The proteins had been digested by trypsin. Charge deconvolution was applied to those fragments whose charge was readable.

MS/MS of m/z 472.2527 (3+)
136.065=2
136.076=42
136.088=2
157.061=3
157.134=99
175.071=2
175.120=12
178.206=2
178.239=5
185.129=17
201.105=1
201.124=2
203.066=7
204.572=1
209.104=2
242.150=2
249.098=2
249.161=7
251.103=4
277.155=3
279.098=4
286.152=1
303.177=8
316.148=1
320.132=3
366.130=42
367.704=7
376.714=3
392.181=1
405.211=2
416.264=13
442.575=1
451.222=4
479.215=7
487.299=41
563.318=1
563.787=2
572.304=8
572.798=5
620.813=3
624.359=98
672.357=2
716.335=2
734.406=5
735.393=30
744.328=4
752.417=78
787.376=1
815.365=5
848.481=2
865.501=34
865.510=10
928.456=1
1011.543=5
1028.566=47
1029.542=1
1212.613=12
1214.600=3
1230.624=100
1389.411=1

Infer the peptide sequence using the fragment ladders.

For precursor m/z 472.2527 and charge 3+: neutral mass 1413.736 Da.

y series | from C-terminus | start H2O + H+ (19.018):
y1 175.120: +156.102 = R
y2 303.177: +128.057 = Q
y3 416.264: +113.087 = L/I
y4 487.299: +71.035 = A
y5 624.359: +137.060 = H
y6 752.417: +128.058 = Q
y7 865.501: +113.084 = L/I
y8 1028.566: +163.065 = Y
y10 1230.624: +202.058 = maybe A + M, or D + S; order not shown
Delta (MH+ - last y): 184.12 = maybe A + L/I; order not shown

b series, N-terminal end first, starting from the mass of a proton (1.007):
b2 185.129: +184.122 = maybe A + L/I; order not shown
b 928.456: +743.327 = a stretch that the mass alone does not identify

Combined: [gap 184.122][gap 202.058]YLQHALQR. These steps give only the mass of each gap. Mass does not tell L from I, so L stands for either.

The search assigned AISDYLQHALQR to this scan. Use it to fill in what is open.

Gap 184.122 -> AI (184.121)
Gap 202.058 -> SD (202.059)
Its calculated mass is 1413.736 Da, and the precursor gives 1413.736.

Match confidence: near certain, 99%
Marked peaks:
- Y immonium, 136.076
- a(2), 157.134
- int SD-CO, 175.071
- y(1), 175.120
- b(2), 185.129
- int IS, 201.124
- int SD, 203.066
- int HA, 209.104
- int LQ, 242.150
- int YL-CO, 249.161
- int DY-CO, 251.103
- int YL, 277.155
- int DY, 279.098
- y(2)-NH3, 286.152
- y(2), 303.177
- int ISD, 316.148
- int SDY, 366.130
- y(6)^2, 376.714
- int DYL, 392.181
- int YLQ, 405.211
- y(3), 416.264
- int ISDY, 479.215
- y(4), 487.299
- y(9)-NH3^2, 563.787
- y(9)^2, 572.304
- b(11)^2, 620.813
- y(5), 624.359
- y(11)^2, 672.357
- y(6)-NH3, 735.393
- y(6), 752.417
- y(7)-NH3, 848.481
- y(7), 865.501
- b(8), 928.456
- y(8)-NH3, 1011.543
- y(8), 1028.566
- y(10)-H2O, 1212.613
- y(10), 1230.624